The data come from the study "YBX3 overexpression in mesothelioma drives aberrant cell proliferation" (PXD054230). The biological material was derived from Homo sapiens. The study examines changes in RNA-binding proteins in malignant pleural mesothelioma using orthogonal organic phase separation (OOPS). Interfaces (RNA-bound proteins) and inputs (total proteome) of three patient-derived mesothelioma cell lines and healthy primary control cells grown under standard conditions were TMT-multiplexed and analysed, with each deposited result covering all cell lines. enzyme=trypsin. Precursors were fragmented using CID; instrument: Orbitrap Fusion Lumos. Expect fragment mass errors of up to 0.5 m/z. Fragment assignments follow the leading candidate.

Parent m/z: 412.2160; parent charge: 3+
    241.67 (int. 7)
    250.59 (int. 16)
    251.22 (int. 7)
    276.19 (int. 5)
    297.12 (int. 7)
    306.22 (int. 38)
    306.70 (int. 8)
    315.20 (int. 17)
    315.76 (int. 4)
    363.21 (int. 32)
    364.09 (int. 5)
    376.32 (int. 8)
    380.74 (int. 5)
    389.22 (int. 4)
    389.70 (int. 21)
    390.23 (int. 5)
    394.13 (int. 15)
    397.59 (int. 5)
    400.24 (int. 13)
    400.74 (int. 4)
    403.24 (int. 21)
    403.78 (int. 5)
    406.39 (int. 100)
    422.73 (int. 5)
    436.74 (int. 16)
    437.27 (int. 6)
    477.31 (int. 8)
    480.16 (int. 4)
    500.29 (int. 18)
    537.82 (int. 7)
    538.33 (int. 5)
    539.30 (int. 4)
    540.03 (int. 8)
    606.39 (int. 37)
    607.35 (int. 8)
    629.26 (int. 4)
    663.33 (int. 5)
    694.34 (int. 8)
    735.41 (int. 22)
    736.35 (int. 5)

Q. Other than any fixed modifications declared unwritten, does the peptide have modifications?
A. Yes; a TMTpro tag on the N-terminus.

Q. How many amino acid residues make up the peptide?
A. A total of 8 residues.

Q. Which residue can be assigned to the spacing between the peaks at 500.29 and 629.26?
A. Gap of 128.97 observed, consistent with residue mass 129.04 for glutamate (E).

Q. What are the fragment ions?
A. 276.19: y2, 363.21: y3, 500.29: y4, 250.59: y4++, 629.26: y5, 315.20: y5++, 376.32: b1, 477.31: b2, 606.39: b3, 735.41: b4, 436.74: b5++, 480.16: b6++, 306.22: y5-H2O++, 406.39: prec-H2O+++, 364.09: y3 isotope, 607.35: b3 isotope, 736.35: b4 isotope

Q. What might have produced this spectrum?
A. (+304.21)-ATEEHSTR, probability 99%

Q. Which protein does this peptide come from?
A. Bcl-2-associated transcription factor 1 (BCLAF1, Q9NYF8), residues 638 to 645.

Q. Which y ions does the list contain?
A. y2, y3, y4 and y5.

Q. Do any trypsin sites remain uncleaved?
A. Missed sites: 0.

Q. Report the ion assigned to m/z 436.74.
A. The ion b5++ accounts for m/z 436.74: the first 5 residues (ATEEH), charge 2+.